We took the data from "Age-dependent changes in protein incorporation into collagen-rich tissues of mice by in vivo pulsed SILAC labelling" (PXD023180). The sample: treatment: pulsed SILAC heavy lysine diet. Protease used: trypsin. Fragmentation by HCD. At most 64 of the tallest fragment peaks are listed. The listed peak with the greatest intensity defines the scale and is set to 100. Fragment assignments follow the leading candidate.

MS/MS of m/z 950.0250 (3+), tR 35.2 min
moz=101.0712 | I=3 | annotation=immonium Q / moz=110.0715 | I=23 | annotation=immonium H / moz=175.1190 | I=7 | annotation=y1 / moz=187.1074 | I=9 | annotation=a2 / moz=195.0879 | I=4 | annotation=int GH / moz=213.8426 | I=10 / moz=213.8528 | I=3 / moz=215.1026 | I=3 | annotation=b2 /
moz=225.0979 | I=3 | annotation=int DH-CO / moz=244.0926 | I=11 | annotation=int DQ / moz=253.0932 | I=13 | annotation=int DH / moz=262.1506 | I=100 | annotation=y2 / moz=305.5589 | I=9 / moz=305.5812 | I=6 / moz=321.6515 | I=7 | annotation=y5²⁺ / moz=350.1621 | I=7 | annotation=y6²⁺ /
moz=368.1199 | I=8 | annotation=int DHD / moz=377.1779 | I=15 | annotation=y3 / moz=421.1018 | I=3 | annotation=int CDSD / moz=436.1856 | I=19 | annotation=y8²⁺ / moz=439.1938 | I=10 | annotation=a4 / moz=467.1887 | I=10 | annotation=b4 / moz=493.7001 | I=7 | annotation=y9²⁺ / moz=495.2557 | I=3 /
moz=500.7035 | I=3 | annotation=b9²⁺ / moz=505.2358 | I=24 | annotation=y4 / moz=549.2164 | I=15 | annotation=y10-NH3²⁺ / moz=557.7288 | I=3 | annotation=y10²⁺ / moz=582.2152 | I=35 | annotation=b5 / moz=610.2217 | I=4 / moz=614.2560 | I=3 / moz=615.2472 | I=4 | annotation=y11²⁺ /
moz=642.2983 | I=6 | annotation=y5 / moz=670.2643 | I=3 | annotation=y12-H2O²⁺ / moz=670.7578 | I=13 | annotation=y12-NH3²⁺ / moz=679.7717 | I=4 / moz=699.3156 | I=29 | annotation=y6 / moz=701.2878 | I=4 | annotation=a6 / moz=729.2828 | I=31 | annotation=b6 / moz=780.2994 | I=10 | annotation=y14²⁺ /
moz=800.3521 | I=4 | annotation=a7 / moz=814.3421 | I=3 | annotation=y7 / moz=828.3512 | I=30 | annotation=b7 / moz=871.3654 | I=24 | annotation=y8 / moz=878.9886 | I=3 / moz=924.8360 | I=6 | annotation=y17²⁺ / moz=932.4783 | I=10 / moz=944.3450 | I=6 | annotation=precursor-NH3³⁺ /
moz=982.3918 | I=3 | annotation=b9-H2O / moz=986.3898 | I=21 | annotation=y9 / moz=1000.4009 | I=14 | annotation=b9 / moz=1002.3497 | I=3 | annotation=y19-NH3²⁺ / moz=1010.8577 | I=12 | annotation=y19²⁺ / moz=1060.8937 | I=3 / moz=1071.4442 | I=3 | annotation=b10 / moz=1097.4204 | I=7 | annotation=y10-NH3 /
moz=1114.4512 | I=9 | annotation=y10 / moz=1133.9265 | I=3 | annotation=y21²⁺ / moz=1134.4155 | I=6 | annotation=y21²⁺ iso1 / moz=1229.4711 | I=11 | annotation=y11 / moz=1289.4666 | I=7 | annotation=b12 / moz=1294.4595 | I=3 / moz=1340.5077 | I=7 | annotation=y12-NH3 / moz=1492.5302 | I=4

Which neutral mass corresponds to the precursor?
In daltons, 2847.053, from (m/z − 1.00728) × 3.

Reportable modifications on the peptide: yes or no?
No, nothing to report.

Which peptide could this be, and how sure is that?
* DVDHDFVGDACDSDQDQDGDGHQDSR | 99%

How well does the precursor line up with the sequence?
theoretical_mz=950.0255; error=-0.5 ppm.

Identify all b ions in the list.
b2, b4, b5, b6, b7, b9, b10 and b12.